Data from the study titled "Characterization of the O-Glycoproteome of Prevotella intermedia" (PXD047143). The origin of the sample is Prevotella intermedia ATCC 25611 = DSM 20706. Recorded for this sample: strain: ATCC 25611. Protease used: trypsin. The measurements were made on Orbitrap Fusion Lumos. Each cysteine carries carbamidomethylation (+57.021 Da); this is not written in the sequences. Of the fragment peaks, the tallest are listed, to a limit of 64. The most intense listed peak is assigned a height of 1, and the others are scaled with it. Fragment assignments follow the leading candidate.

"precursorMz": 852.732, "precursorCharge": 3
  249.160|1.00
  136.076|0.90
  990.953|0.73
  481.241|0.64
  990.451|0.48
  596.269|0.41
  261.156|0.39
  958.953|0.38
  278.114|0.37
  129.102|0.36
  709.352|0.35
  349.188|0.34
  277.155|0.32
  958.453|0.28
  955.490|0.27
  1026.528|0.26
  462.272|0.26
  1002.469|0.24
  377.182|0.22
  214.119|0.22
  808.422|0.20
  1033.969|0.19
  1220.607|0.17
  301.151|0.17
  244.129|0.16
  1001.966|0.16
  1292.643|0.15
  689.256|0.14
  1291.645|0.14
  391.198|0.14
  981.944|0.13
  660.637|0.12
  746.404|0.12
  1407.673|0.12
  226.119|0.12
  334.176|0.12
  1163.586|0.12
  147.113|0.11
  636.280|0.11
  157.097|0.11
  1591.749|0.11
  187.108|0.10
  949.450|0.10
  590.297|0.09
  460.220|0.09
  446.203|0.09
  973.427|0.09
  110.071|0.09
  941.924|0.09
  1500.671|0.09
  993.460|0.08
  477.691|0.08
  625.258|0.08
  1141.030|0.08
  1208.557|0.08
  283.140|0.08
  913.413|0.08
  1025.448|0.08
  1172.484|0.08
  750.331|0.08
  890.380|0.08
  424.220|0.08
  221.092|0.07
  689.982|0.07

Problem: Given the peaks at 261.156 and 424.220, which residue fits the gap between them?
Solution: The gap is 163.064, which matches tyrosine (Y), residue mass 163.063.

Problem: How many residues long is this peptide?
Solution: Residues: 25.

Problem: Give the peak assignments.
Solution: 147.113 = y1, 261.156 = y2, 424.220 = y3, 481.241 = y4, 596.269 = y5, 709.352 = y6, 808.422 = y7, 955.490 = y8, 1026.528 = y9, 1163.586 = y10, 1220.607 = y11, 1291.645 = y12, 1591.749 = y15, 913.413 = y17++, 941.924 = y18++, 990.451 = y19++, 1033.969 = y20++, 277.155 = b2, 334.176 = b3, 391.198 = b4, 129.102 = y1-H2O, 244.129 = y2-NH3, 958.453 = y19-CH4SO++, 981.944 = y19-NH3++, 1001.966 = y20-CH4SO++, 1025.448 = y20-NH3++, 249.160 = a2, 157.097 = int. GV, 187.108 = int. VS, 214.119 = int. GGV, 221.092 = int. YG, 278.114 = int. YN, 301.151 = int. GGVS, 377.182 = int. YGGV, 110.071 = immonium H, 136.076 = immonium Y, 958.953 = y19-CH4SO++ M+1, 990.953 = y19++ M+1, 1002.469 = y20-CH4SO++ M+1, 1292.643 = y12 M+1

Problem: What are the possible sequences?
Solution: IYGGVSPGSM(ox)GQDAGHAFVIDGYNK
Conf.: near certain, 98%

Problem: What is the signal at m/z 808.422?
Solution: That's y7 at m/z 808.422, in other words the last 7 residues (VIDGYNK), charge 1+.

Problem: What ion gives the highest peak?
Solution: m/z 249.160 = a2; the first 2 residues (IY), charge 1+, minus CO.

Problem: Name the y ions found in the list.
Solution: y1, y2, y3, y4, y5, y6, y7, y8, y9, y10, y11, y12, y15, y17, y18, y19 and y20.

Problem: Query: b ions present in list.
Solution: b2, b3 and b4.